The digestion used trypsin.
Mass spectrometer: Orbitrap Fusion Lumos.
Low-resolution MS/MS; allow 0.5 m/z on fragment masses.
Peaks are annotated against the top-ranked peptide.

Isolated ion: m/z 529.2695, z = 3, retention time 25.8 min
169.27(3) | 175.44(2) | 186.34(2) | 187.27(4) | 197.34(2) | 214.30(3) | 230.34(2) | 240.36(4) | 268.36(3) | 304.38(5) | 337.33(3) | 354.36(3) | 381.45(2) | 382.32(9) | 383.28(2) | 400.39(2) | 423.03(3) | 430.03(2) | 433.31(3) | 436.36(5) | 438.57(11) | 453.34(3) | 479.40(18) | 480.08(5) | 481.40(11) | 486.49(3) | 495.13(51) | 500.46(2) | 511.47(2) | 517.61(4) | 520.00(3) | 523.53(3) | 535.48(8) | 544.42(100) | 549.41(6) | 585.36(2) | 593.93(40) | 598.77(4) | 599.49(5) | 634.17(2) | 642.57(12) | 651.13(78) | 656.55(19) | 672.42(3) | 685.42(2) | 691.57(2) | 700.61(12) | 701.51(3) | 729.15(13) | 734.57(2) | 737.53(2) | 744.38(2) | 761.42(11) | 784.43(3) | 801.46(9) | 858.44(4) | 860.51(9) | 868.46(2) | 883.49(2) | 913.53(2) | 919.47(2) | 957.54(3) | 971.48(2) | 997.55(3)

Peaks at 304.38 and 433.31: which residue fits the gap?
That is a gap of 128.93, so it matches glutamate (E) (residue mass 129.04).

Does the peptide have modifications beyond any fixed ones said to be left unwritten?
No, there is none to report.

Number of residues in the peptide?
Number of residues: 14.

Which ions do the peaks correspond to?
304.38 → y2+
433.31 → y3+
761.42 → y6+
438.57 → y7++
495.13 → y8++
544.42 → y9++
593.93 → y10++
651.13 → y11++
700.61 → y12++
729.15 → y13++
187.27 → b2+
400.39 → b4+
520.00 → b10++
535.48 → y9-H2O++
169.27 → b2-H2O+
268.36 → b3-H2O+
382.32 → b4-H2O+
481.40 → b5-H2O+
383.28 → b4-H2O+ 13C

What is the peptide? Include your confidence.
EGVNVVINGRDEER
Confidence in the match: 0.99

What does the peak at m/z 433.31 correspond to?
m/z 433.31 is y3+: the last 3 residues (EER), charge 1+.